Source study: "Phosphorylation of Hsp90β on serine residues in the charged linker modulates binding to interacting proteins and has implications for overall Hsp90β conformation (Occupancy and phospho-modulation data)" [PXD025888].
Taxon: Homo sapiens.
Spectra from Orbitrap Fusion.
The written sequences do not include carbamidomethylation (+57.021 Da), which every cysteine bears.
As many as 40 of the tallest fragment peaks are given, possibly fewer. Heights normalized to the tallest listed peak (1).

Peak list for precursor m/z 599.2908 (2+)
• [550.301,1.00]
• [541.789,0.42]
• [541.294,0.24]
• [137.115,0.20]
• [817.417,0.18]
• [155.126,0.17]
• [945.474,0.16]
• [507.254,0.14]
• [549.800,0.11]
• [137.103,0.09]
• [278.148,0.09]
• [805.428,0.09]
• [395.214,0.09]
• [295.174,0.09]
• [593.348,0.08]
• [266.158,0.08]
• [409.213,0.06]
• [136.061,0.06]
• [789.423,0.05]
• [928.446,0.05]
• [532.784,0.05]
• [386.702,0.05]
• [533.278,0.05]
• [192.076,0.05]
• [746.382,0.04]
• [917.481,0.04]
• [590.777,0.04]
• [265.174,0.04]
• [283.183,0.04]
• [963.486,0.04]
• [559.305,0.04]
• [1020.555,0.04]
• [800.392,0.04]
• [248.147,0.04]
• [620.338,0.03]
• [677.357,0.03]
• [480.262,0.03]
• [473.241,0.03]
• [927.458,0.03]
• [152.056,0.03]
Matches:
- QR[Label:13C(6)15N(4)]PDLGS[Phospho]AQK[Label:13C(6)15N(2)] | 0.99
Formula: C33[13C]12H79N10[15N]6O19P
Calculated monoisotopic mass: 1196.5670 Da
Precursor mass error: +0.1 ppm
Matched intensity: 62%
Cleavages seen: 6 of 9
Protein: DNA replication licensing factor MCM4 (MCM4, P33991)
Protein positions: 114-123
Residues whose order the peaks leave open: Q1-R2, P3-D4, S7-A8
Peaks accounted for: 137.12 [y1-H2O+], 155.13 [y1+], 265.17 [y2-H2O+], 266.16 [y2-NH3+], 278.15 [b2-NH3+], 283.18 [y2+], 295.17 [b2+], 409.21 [b8-H3PO4++], 473.24 [b9-H3PO4++], 480.26 [y5-H3PO4+], 507.25 [b4+], 550.30 [prec-H3PO4++], 590.78 [prec-NH3++], 593.35 [y6-H3PO4+], 620.34 [b5+], 677.36 [b6+], 746.38 [b7-H3PO4+], 805.43 [y8-H3PO4+], 817.42 [b8-H3PO4+], 945.47 [b9-H3PO4+]